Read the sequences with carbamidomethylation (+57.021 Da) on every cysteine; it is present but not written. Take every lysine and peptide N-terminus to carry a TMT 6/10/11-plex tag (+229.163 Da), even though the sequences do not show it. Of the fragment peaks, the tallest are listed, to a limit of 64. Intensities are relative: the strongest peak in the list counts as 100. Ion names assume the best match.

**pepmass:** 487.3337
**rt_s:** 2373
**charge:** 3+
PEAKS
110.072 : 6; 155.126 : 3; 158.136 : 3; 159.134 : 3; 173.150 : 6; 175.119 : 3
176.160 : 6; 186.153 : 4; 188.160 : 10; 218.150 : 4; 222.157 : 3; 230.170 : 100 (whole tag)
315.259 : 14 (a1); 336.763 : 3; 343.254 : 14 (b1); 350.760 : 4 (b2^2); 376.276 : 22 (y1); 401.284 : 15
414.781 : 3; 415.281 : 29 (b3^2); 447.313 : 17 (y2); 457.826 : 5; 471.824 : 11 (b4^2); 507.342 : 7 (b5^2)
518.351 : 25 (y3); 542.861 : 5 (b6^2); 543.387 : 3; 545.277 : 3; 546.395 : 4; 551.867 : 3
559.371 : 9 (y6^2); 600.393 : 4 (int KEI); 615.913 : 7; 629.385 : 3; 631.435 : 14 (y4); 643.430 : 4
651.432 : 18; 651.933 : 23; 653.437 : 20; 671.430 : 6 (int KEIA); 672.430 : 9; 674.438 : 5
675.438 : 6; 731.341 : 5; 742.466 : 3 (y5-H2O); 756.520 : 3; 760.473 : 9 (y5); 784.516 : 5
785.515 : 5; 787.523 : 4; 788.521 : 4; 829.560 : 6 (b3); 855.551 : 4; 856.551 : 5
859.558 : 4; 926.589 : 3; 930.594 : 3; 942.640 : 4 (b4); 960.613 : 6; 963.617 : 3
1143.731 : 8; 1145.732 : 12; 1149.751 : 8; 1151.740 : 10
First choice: IKEIAAK
Reliability: 0.98
Mass error: +3.4 ppm
Matched intensity: 52%
Bond coverage: 6 of 6
Precursor neutral mass: 1458.979 Da

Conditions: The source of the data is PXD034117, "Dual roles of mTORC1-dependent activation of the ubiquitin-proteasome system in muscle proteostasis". Origin (species): Mus musculus. Sample details: material: skeletal muscle. Protein cleavage by trypsin. The data come from Q Exactive HF.